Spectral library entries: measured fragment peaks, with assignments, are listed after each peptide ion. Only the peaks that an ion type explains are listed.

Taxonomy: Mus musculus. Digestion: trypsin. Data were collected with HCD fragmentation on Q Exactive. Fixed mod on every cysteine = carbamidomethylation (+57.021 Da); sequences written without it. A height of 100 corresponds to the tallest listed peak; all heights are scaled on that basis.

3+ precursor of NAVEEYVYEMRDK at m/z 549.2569
peak(129.103, 92) [y1-H2O]
peak(130.087, 49) [y1-NH3]
peak(136.076, 62) [Y immonium]
peak(147.113, 73) [y1]
peak(158.093, 75) [a2]
peak(186.088, 37) [b2]
peak(552.265, 28) [y8++]
peak(616.787, 28) [y9++]
peak(672.302, 36) [y10-H2O++]
peak(678.327, 35) [y5]
peak(730.840, 39) [y11++]
peak(841.389, 100) [y6]
peak(940.454, 36) [y7]
P(correct): 0.99

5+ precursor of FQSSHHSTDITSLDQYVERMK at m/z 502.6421
peak(173.129, 28) [internal SL-CO]
peak(201.124, 17) [internal SL]
peak(244.094, 10) [internal DQ]
peak(259.108, 9) [b2-NH3]
peak(276.135, 19) [b2]
peak(434.256, 9) [y3]
peak(441.176, 8) [internal HSTD]
peak(468.243, 9) [y7-H2O++]
peak(468.738, 19) [y7-NH3++]
peak(477.249, 13) [y7++]
peak(505.211, 9) [b9-H2O++]
peak(514.216, 100) [b9++]
peak(534.762, 36) [y8++]
peak(563.300, 25) [y4]
peak(570.759, 17) [b10++]
peak(591.305, 23) [y9++]
peak(612.278, 13) [b11-H2O++]
peak(621.282, 5) [b11++]
peak(634.820, 58) [y10++]
peak(662.368, 27) [y5]
peak(685.343, 23) [y11++]
peak(825.430, 32) [y6]
peak(953.489, 9) [y7]
peak(1027.427, 17) [b9]
peak(1068.517, 15) [y8]
P(correct): 0.99

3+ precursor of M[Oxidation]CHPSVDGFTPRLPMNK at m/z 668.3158
peak(147.113, 21) [y1]
peak(261.156, 11) [y2]
peak(399.188, 12) [internal PSVD]
peak(456.228, 22) [internal LPMN]
peak(520.273, 9) [y14+++]
peak(565.961, 34) [y15+++]
peak(580.818, 18) [y10++]
peak(731.382, 11) [y13++]
peak(770.906, 7) [y14-H2O++]
peak(771.404, 11) [y14-H2O++ M+1]
peak(779.909, 100) [y14++]
peak(855.487, 20) [y7]
peak(956.532, 9) [y8]
peak(1160.629, 9) [y10]
peak(1275.653, 8) [y11]
P(correct): 0.99